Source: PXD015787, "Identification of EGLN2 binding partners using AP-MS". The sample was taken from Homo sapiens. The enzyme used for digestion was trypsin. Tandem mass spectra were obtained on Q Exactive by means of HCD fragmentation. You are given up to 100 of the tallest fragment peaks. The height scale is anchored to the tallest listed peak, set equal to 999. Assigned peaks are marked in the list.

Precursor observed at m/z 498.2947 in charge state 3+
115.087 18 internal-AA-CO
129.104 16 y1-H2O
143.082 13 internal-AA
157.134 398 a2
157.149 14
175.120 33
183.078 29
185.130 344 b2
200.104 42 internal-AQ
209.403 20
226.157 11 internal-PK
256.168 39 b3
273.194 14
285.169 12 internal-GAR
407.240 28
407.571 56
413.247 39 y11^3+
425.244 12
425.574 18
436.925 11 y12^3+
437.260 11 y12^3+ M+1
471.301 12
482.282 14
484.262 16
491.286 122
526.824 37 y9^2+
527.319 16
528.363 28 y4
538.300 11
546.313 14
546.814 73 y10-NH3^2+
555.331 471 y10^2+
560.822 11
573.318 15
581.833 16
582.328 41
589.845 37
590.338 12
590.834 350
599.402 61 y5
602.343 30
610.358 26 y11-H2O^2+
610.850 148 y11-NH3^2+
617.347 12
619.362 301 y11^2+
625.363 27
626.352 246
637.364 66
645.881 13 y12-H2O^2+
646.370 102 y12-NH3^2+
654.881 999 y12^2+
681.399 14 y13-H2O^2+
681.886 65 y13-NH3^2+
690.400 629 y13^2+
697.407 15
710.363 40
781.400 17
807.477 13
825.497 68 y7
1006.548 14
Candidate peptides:
- LAAQGARPEAPKRK (confidence 99%)
Formula: C64H113N23O18 | Monoisotopic mass: 1491.8634 Da | Share of listed intensity explained: 74% | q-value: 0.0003 | Protein match: Prolyl hydroxylase EGLN2 (EGLN2, Q96KS0) | Location: 107-120 | Organism: Homo sapiens